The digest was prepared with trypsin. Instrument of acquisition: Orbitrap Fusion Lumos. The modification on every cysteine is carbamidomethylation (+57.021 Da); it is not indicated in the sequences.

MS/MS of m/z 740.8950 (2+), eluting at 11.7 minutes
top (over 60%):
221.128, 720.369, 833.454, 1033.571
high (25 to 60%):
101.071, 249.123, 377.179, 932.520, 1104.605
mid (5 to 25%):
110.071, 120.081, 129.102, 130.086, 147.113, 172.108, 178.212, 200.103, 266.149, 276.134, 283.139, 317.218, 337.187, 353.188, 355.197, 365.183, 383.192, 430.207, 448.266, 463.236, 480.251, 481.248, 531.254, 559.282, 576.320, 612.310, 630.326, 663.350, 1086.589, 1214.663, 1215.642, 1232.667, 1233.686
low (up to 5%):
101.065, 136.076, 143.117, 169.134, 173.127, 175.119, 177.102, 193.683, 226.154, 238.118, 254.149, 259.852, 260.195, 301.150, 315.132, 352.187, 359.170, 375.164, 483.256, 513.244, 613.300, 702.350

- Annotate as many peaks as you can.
  - y1 +K, 147.113
- y2 +L, 260.195
- y3 +G, 317.218
- y5 +QM, 576.320
- y6 +S, 663.350
- y7 +G, 720.369
- y8 +L, 833.454
- y9 +V, 932.520
- y10 +T, 1033.571
- y11 +A, 1104.605
- y12 +Q, 1232.667
- b2 +TF, 249.123
- b3 +Q, 377.179
- y1-H2O, 129.102
- y1-NH3, 130.086
- y11-H2O, 1086.589
- y12-H2O, 1214.663
- y12-NH3, 1215.642
- b3-H2O, 359.170
- b4-H2O, 430.207
- b5-H2O, 531.254
- b6-H2O, 630.326
- a2, 221.128
- int(QA-CO), 172.108
- int(QA), 200.103
- int(FQ), 276.134
- int(QAT-H2O), 283.139
- int(QAT), 301.150
- Imm-Q, 101.071
- Imm-F, 120.081

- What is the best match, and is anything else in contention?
  TFQATVLGSQMGLK
Posterior probability: 99%

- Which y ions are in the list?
  y1, y2, y3, y5, y6, y7, y8, y9, y10, y11 and y12.

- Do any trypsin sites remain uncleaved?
  It has none.

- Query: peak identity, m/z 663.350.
  m/z 663.350, ion y6, the last 6 residues (SQMGLK), charge 1+.

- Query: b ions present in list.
  b2 and b3.